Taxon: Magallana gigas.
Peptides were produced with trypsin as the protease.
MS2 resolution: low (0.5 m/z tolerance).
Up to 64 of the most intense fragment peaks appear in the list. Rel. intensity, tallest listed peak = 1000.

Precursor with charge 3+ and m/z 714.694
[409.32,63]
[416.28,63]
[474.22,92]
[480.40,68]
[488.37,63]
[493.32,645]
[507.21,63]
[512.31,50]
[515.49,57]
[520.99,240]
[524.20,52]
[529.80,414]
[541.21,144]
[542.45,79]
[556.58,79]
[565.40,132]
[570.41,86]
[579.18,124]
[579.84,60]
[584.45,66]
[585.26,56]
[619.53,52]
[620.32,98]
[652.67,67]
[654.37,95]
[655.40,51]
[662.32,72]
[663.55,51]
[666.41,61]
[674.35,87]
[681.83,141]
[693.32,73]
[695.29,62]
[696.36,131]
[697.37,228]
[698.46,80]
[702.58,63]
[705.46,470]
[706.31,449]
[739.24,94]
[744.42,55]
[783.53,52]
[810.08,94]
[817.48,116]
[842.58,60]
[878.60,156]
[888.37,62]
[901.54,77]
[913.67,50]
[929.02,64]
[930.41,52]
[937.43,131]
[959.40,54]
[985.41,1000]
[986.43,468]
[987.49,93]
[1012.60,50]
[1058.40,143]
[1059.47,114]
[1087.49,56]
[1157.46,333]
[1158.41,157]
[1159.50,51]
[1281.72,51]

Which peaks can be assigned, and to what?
{"541.21": "y4", "654.37": "y5 +I", "817.48": "y6 +Y", "409.32": "y6 2+", "888.37": "y7 +A", "985.41": "y8 +P", "493.32": "y8 2+", "810.08": "y13 2+", "878.60": "y14 2+ +H", "929.02": "y15 2+ +T", "681.83": "y17 3+ +SV", "930.41": "b8", "1058.40": "b9 +Q", "529.80": "b9 2+", "1157.46": "b10 +V", "579.18": "b10 2+", "570.41": "b10-H2O 2+", "655.40": "y5 isotope", "986.43": "y8 isotope", "1059.47": "b9 isotope", "1158.41": "b10 isotope"}

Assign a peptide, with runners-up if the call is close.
{"VSVTHDYQQVPAYITHQR": "99%"}